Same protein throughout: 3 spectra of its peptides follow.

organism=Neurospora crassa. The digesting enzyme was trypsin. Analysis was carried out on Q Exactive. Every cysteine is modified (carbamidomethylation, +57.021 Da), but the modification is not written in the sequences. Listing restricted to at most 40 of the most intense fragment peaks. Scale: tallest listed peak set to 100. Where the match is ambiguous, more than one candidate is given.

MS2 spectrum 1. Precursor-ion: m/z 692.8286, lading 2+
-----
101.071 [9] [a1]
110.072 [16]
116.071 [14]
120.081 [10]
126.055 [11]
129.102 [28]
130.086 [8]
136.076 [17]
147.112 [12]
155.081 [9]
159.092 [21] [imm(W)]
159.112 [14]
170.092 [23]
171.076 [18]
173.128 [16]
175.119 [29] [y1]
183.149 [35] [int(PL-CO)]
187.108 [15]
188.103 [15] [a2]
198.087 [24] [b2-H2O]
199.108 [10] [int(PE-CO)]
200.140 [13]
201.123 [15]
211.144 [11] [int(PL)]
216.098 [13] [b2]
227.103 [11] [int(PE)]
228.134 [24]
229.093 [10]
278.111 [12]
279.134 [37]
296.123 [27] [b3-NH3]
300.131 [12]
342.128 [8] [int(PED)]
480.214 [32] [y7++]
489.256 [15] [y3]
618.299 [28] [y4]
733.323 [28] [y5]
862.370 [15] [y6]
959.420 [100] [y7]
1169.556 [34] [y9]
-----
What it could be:
1. QSPLPEDEWQR - 99%

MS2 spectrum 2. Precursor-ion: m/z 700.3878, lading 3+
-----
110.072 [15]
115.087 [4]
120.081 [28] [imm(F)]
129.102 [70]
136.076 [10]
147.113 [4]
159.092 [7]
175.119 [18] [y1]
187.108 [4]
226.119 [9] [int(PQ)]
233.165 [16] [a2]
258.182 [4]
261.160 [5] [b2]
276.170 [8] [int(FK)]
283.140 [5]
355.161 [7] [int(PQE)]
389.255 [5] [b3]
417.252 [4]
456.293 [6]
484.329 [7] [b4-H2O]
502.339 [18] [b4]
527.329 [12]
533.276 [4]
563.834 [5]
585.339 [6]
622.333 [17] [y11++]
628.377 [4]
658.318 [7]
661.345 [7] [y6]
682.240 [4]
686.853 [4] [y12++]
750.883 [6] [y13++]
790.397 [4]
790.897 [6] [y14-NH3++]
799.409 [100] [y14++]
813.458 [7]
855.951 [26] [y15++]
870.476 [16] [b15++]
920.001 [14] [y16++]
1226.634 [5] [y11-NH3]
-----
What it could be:
1. LFKLPQEPSRLEGMLNAR - 99%

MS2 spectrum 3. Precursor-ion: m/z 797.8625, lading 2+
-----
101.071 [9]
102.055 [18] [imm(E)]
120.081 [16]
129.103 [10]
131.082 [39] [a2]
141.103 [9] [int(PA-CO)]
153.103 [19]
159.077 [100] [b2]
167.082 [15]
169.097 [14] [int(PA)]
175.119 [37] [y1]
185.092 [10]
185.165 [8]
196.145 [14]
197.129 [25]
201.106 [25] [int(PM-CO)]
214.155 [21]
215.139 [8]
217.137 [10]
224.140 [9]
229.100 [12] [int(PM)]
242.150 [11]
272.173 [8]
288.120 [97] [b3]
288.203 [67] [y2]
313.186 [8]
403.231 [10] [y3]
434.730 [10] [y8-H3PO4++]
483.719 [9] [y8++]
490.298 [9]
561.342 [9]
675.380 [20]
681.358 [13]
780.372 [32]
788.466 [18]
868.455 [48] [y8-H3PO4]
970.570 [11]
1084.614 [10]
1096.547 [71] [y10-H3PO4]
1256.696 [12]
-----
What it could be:
1. SAEIPMPAS(+79.97)LDDIR - 99%

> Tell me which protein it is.
Eukaryotic translation initiation factor 3 subunit H (eif3h, Q7S9Y9).

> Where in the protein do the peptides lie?
SAEIPMPASLDDIR (211-224), QSPLPEDEWQR (301-311), LFKLPQEPSRLEGMLNAR (312-329).

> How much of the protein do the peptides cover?
12% of the sequence (43 out of 359 residues).